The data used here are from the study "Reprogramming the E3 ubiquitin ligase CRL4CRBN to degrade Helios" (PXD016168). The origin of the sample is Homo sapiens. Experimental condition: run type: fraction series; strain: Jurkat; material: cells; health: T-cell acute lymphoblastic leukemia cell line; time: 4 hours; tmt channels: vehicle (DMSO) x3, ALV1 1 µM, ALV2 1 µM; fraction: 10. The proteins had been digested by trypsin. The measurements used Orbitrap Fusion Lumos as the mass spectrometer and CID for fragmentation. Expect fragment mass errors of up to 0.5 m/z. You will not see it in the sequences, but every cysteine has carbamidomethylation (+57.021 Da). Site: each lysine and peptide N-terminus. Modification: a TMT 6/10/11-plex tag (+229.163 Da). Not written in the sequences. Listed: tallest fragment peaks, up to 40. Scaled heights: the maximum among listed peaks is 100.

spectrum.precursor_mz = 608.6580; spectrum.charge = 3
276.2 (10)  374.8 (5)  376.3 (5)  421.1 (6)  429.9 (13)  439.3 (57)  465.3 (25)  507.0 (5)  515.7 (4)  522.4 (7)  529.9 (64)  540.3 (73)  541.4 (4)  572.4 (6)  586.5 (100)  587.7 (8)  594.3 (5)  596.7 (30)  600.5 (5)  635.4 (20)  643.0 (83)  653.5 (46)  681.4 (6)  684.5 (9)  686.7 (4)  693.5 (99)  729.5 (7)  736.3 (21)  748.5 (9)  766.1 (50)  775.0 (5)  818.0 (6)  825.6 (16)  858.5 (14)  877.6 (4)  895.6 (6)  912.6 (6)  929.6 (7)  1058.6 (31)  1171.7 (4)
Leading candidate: LEQEEAELLTYTR
Posterior probability: 99%
Also possible: n/a
Mods: only the fixed ones
Formula: C77[13C]4H131N18[15N]O28
Calculated mass: 1822.9515 Da
Mass error: +0.3 ppm
Cleavages seen: 10 of 12
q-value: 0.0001
Protein: E1A-binding protein p400 (EP400, Q96L91)
Location: 2213-2225
Residues the ladder does not order: L1-Q3
Fragment matches:
| m/z | ion |
|---|---|
| 276.2 | y2 |
| 439.3 | y3 |
| 540.3 | y4 |
| 653.5 | y5 |
| 895.6 | y7 |
| 600.5 | b3 |
| 729.5 | b4 |
| 858.5 | b5 |
| 429.9 | b5^2 |
| 929.6 | b6 |
| 465.3 | b6^2 |
| 1058.6 | b7 |
| 529.9 | b7^2 |
| 1171.7 | b8 |
| 586.5 | b8^2 |
| 643.0 | b9^2 |
| 693.5 | b10^2 |
| 775.0 | b11^2 |
| 825.6 | b12^2 |
| 522.4 | y4-H2O |
| 635.4 | y5-H2O |
| 748.5 | y6-H2O |
| 374.8 | y6-H2O^2 |
| 877.6 | y7-H2O |
| 912.6 | b6-NH3 |
| 684.5 | b10-H2O^2 |
| 766.1 | b11-H2O^2 |
| 572.4 | a3 |
| 541.4 | y4 iso1 |